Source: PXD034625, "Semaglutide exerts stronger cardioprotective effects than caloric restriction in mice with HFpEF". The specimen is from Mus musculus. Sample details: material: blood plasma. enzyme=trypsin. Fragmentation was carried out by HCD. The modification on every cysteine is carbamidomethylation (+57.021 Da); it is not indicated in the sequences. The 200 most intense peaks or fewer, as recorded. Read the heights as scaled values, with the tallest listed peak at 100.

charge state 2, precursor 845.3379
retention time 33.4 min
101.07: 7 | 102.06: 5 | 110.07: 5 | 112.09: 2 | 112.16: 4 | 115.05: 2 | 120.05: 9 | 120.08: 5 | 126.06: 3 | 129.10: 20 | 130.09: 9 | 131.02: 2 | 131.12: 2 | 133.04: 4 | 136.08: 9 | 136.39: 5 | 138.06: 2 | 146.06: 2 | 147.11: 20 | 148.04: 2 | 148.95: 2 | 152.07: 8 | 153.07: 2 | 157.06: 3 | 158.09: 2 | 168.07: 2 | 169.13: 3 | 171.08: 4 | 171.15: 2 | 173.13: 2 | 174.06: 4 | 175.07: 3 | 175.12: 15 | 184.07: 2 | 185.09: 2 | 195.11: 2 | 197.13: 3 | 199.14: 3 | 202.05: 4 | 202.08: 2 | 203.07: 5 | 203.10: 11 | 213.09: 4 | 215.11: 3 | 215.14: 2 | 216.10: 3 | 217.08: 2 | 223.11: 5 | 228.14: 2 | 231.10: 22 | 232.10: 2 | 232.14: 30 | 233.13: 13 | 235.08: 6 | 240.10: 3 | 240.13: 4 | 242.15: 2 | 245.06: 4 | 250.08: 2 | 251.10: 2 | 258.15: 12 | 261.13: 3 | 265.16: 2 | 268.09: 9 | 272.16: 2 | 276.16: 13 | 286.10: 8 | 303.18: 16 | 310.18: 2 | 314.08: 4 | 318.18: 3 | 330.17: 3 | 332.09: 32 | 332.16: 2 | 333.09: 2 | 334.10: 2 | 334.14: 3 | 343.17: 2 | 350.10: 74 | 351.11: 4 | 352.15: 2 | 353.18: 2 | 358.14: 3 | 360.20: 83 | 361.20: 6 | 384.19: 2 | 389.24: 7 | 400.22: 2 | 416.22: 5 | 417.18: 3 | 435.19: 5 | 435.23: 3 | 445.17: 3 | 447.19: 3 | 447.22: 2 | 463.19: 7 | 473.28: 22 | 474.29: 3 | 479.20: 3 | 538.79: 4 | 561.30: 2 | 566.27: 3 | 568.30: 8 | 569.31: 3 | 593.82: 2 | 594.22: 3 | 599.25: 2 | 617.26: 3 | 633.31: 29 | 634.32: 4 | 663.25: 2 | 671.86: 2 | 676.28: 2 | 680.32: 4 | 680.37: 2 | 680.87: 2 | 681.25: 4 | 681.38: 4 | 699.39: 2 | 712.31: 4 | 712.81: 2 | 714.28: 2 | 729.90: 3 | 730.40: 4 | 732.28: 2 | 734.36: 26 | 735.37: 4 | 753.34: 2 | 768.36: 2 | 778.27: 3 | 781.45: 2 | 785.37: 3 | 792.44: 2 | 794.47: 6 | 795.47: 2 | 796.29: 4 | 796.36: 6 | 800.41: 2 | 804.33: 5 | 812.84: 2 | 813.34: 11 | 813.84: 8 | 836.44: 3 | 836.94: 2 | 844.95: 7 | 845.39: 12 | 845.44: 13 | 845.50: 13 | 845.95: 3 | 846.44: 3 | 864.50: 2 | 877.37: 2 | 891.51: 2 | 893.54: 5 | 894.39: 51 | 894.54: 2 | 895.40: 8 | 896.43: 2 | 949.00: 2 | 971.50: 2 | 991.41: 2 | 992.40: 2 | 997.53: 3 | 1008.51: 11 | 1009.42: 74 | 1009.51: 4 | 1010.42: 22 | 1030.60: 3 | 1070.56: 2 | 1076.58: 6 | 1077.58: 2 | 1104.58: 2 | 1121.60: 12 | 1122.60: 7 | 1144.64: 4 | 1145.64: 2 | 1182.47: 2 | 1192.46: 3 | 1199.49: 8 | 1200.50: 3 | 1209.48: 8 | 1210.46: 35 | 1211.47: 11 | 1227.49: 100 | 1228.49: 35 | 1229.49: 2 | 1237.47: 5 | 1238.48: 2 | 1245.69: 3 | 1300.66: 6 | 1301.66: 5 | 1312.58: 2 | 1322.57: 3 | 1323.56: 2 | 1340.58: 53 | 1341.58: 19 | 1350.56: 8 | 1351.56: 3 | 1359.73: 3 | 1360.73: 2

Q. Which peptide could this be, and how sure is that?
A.
1. DSM[Oxidation]IW[Dioxidation]DCTCIGAGR (high, 90%)

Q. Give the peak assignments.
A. 112.09 imm. R-NH3, 133.04 imm. C(cam), 158.09 y1-NH3, 175.07 a2, 175.12 y1, 203.07 b2, 215.11 y2-NH3, 232.14 y2, 233.13 int M[Oxidation]I-CO, 235.08 int SM[Oxidation], 242.15 int IGA, 261.13 int M[Oxidation]I, 286.10 b3-CH4SO, 303.18 y3, 332.09 b3-H2O, 332.16 int IW[Dioxidation], 333.09 b3-H2O iso1, 334.10 int W[Dioxidation]D, 343.17 y4-NH3, 350.10 b3, 351.11 b3 iso1, 360.20 y4, 361.20 y4 iso1, 435.19 a4, 445.17 b4-H2O, 447.19 int IW[Dioxidation]D, 463.19 b4, 473.28 y5, 474.29 y5 iso1, 479.20 int M[Oxidation]IW[Dioxidation], 594.22 int M[Oxidation]IW[Dioxidation]D, 617.26 b5-CH4SO, 633.31 y6, 634.32 y6 iso1, 663.25 b5-H2O, 681.25 b5, 732.28 b6-CH4SO, 734.36 y7, 735.37 y7 iso1, 778.27 b6-H2O, 796.29 b6, 813.34 parent-CH4SO(2+), 813.84 parent-CH4SO(2+) iso1, 877.37 y8-NH3, 894.39 y8, 895.40 y8 iso1, 991.41 y9-H2O, 992.40 y9-NH3, 1009.42 y9, 1010.42 y9 iso1, 1209.48 y10-H2O, 1210.46 y10-NH3, 1211.47 y10-NH3 iso1, 1227.49 y10, 1228.49 y10 iso1, 1229.49 y10 iso2, 1322.57 y11-H2O, 1323.56 y11-H2O iso1, 1340.58 y11, 1341.58 y11 iso1

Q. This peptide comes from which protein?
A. Fibronectin (Fn1, P11276), residues 118 to 131.

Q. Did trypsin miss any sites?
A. None present.